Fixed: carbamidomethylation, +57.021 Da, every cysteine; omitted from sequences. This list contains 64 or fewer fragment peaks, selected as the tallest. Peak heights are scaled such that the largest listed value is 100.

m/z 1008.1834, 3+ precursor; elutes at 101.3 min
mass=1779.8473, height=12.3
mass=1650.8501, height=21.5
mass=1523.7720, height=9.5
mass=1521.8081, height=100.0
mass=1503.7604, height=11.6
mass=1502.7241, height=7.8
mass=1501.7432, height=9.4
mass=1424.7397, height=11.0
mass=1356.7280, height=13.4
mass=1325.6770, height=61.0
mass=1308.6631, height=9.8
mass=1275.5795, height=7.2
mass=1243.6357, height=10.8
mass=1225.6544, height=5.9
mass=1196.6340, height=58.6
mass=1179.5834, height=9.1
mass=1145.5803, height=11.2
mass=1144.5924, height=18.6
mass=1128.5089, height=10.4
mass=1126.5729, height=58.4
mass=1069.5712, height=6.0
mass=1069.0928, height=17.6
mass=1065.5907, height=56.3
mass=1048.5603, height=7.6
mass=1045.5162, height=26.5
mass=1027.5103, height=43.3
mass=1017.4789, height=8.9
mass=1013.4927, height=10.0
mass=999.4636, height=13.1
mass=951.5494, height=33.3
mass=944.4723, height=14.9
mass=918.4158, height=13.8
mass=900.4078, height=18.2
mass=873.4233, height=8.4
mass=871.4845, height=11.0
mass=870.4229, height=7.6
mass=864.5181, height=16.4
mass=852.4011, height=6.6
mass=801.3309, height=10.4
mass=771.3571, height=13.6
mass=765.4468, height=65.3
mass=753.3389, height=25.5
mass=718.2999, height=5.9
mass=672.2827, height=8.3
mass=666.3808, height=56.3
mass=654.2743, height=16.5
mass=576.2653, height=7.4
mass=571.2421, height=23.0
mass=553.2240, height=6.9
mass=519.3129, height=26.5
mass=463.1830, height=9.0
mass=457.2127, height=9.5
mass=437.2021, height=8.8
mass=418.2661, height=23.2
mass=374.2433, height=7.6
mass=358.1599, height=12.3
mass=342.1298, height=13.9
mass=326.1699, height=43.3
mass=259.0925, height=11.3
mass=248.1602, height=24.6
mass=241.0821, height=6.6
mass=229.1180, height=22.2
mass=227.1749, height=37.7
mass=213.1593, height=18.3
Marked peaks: 248.16 is y2 +TK | 418.27 is y4 +GI | 519.31 is y5 +T | 666.38 is y6 +F | 765.45 is y7 +V | 864.52 is y8 +V | 951.55 is y9 +S | 1065.59 is y10 +N | 1196.63 is y11 +M | 1325.68 is y12 +E | 1424.74 is y13 +V | 1521.81 is y14 +P | 1650.85 is y15 +E | 227.17 is b2 +LI | 374.24 is b3 +F | 944.47 is b9 | 1045.52 is b10 +T | 1144.59 is b11 +V | 1501.74 is b14 +VEE | 1048.56 is y10-NH3 | 1145.58 is y22-H2O 2+ | 1027.51 is b10-H2O | 1126.57 is b11-H2O | 1225.65 is b12-H2O | 229.12 is internal VE | 241.08 is internal EE-H2O | 259.09 is internal EE | 326.17 is internal EPV | 342.13 is internal PDE | 358.16 is internal VEE | 457.21 is internal PVEM
Ranking:
1) LIFPDESAATVVEEPVEMNSVVFTGITK (99%)
Elemental formula: C136H216N30O45S
Mass error: +0.9 ppm
Matched intensity: 71%
Taxon: Sordaria macrospora
Observed mass: 3021.528 Da
Residues whose order the peaks leave open: P4-A9, V12-E13, G25-I26, T27-K28

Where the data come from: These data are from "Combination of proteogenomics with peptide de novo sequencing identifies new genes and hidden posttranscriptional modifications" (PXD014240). organism=Sordaria macrospora. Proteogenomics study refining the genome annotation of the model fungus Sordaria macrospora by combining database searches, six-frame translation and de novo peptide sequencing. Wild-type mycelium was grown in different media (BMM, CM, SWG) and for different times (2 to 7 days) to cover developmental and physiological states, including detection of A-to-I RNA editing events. For digestion, trypsin was used.